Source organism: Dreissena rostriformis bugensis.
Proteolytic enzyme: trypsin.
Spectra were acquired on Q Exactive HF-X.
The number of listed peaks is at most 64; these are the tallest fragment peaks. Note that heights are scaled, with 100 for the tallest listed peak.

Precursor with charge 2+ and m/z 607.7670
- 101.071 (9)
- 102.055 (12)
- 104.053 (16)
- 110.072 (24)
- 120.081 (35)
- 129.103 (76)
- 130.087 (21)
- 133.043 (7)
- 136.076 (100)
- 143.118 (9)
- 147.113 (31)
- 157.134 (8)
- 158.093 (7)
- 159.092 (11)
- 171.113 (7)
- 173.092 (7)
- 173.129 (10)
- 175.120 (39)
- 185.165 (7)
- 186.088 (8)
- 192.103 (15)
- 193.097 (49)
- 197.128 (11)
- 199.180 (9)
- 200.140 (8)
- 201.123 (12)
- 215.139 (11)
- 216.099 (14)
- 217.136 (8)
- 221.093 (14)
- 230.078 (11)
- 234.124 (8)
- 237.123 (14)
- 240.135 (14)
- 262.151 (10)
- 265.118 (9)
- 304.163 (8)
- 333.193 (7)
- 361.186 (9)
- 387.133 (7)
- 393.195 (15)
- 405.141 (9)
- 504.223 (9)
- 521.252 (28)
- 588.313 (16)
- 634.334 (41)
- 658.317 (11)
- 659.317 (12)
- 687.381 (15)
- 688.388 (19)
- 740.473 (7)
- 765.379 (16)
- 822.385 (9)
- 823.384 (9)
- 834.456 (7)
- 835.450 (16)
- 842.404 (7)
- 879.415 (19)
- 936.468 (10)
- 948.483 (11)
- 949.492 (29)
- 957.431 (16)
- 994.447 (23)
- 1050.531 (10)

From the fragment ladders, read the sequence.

A neutral mass of 1213.519 Da follows from the precursor at m/z 607.7670 with charge 2+.

Reading the y ions from the C-terminus, with water plus a proton (19.018) as the start:
y1 175.120: +156.102 = R
y2 262.151: +87.031 = S
y3 393.195: +131.044 = M
y4 521.252: +128.057 = Q
y5 634.334: +113.082 = L/I
y6 765.379: +131.045 = M
y7 879.415: +114.036 = N
y8 994.447: +115.032 = D
Mass difference, last y ion to MH+: 220.08 = tentatively G + Y, order unknown

That gives [220.08]DNMLQMSR; these steps do not settle the rest. Mass does not tell L from I, so L stands for either.

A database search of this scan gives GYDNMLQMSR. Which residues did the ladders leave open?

220.08: GY, 220.085 by calculation
Peptide mass: 1213.522 Da (calculated).

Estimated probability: 99%
Annotation:
101.07  immonium Q
104.05  immonium M
136.08  immonium Y
158.09  y1-17
175.12  y1
193.10  a2
221.09  b2
262.15  y2
393.20  y3
504.22  y4-17
521.25  y4
634.33  y5
765.38  y6
879.42  y7
994.45  y8